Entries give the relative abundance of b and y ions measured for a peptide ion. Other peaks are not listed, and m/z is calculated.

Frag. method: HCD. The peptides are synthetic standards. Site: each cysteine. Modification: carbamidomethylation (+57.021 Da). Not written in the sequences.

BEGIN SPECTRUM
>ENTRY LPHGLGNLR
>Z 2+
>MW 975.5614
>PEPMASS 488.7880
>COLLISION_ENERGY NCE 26
> 383.72 1.00 <y7^2>
> 432.25 0.21 <y8^2>
> 629.37 0.11 <y6>
> 766.43 0.08 <y7>
> 175.12 0.05 <y1>
> 348.20 0.04 <b3>
> 459.27 0.03 <y4>
END SPECTRUM

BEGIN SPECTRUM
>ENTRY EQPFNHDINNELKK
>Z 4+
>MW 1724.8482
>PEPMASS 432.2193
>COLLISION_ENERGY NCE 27
> 490.26 1.00 <y12^3>
> 686.35 0.15 <y11^2>
> 612.82 0.10 <y10^2>
> 457.91 0.09 <y11^3>
> 745.42 0.09 <y6>
> 147.11 0.08 <y1>
> 388.29 0.08 <y3>
> 429.76 0.07 <y7^2>
> 555.80 0.07 <y9^2>
> 258.11 0.06 <b2>
> 631.38 0.05 <y5>
> 487.27 0.05 <y8^2>
> 275.21 0.04 <y2>
> 527.25 0.04 <b13^3>
> 408.88 0.04 <y10^3>
> 517.33 0.03 <y4>
> 858.50 0.03 <y7>
> 373.21 0.02 <y6^2>
> 973.53 0.02 <y8>
> 316.19 0.02 <y5^2>
> 194.65 0.01 <y3^2>
> 370.87 0.01 <y9^3>
> 1110.59 0.01 <y9>
> 548.25 0.01 <b9^2>
> 259.17 0.01 <y4^2>
END SPECTRUM

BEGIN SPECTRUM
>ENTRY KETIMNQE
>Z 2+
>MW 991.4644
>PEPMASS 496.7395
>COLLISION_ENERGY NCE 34
> 148.06 1.00 <y1>
> 472.28 0.84 <b4>
> 603.32 0.50 <b5>
> 258.14 0.42 <b2>
> 359.19 0.30 <b3>
> 717.36 0.18 <b6>
> 276.12 0.18 <y2>
> 390.16 0.09 <y3>
> 845.42 0.08 <b7>
> 423.21 0.04 <b7^2>
> 302.16 0.03 <b5^2>
> 521.20 0.03 <y4>
END SPECTRUM

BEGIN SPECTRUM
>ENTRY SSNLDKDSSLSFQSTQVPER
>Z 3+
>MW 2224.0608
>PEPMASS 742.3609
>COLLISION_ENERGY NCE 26
> 401.21 1.00 <y3>
> 816.42 0.82 <y7>
> 729.39 0.36 <y6>
> 500.28 0.35 <y4>
> 944.48 0.33 <y8>
> 1134.53 0.26 <b11>
> 1047.50 0.22 <b10>
> 628.34 0.22 <y5>
> 912.93 0.15 <b17^2>
> 705.33 0.15 <b13^2>
> 934.41 0.15 <b9>
> 748.85 0.12 <b14^2>
> 1281.60 0.12 <b12>
> 567.77 0.11 <b11^2>
> 1091.55 0.11 <y9>
> 175.12 0.09 <y1>
> 546.28 0.08 <y9^2>
> 863.40 0.07 <b16^2>
> 912.44 0.07 <y16^2>
> 517.23 0.06 <b5>
> 1178.58 0.06 <y10>
> 472.74 0.05 <y8^2>
> 1409.65 0.05 <b13>
> 524.25 0.05 <b10^2>
> 760.35 0.04 <b7>
> 847.38 0.04 <b8>
> 289.11 0.03 <b3>
> 175.07 0.03 <b2>
> 641.30 0.02 <b12^2>
> 314.67 0.02 <y5^2>
> 365.20 0.02 <y6^2>
> 645.32 0.02 <b6>
END SPECTRUM

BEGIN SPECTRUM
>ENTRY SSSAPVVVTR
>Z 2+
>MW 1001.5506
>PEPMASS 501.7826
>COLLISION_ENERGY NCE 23
> 670.42 1.00 <y6>
> 335.72 0.36 <y6^2>
> 828.49 0.21 <y8>
> 333.14 0.15 <b4>
> 175.07 0.12 <b2>
> 741.46 0.09 <y7>
> 262.10 0.06 <b3>
> 474.30 0.06 <y4>
> 371.23 0.04 <y7^2>
> 573.37 0.04 <y5>
> 375.24 0.04 <y3>
> 414.75 0.03 <y8^2>
> 276.17 0.03 <y2>
> 175.12 0.02 <y1>
> 458.27 0.02 <y9^2>
> 529.26 0.01 <b6>
> 628.33 0.01 <b7>
END SPECTRUM

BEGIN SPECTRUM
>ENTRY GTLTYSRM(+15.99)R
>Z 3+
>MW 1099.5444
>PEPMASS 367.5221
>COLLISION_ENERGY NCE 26
> 471.74 1.00 <y7^2>
> 415.20 0.86 <y6^2>
> 364.68 0.21 <y5^2>
> 159.08 0.16 <b2>
> 175.12 0.15 <y1>
> 478.26 0.06 <y3>
> 728.35 0.05 <y5>
> 283.15 0.02 <y4^2>
END SPECTRUM

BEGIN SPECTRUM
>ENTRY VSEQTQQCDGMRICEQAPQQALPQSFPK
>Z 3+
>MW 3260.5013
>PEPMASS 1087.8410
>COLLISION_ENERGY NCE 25
> 703.38 1.00 <y6>
> 1240.67 0.89 <y11>
> 620.84 0.77 <y11^2>
> 1409.66 0.32 <y24^2>
> 244.17 0.30 <y2>
> 1231.07 0.26 <y21^2>
> 816.46 0.22 <y7>
> 887.50 0.21 <y8>
> 1015.56 0.19 <y9>
> 1011.43 0.19 <b17^2>
> 1093.55 0.19 <y19^2>
> 1295.10 0.18 <y22^2>
> 444.21 0.15 <b4>
> 1359.13 0.14 <y23^2>
> 1151.06 0.13 <y20^2>
> 656.36 0.13 <y12^2>
> 1311.71 0.13 <y12>
> 999.51 0.12 <y17^2>
> 1223.53 0.11 <b21^2>
> 478.27 0.09 <y4>
> 975.91 0.09 <b16^2>
> 545.26 0.08 <b5>
> 673.32 0.08 <b6>
> 801.37 0.08 <b7>
> 1143.62 0.07 <y10>
> 187.11 0.06 <b2>
> 391.23 0.06 <y3>
> 710.80 0.05 <b12^2>
> 1420.59 0.05 <b12>
> 911.88 0.05 <b15^2>
> 1439.76 0.04 <y13>
> 1280.07 0.04 <b22^2>
> 1123.98 0.04 <b19^2>
> 316.15 0.04 <b3>
> 147.11 0.02 <y1>
END SPECTRUM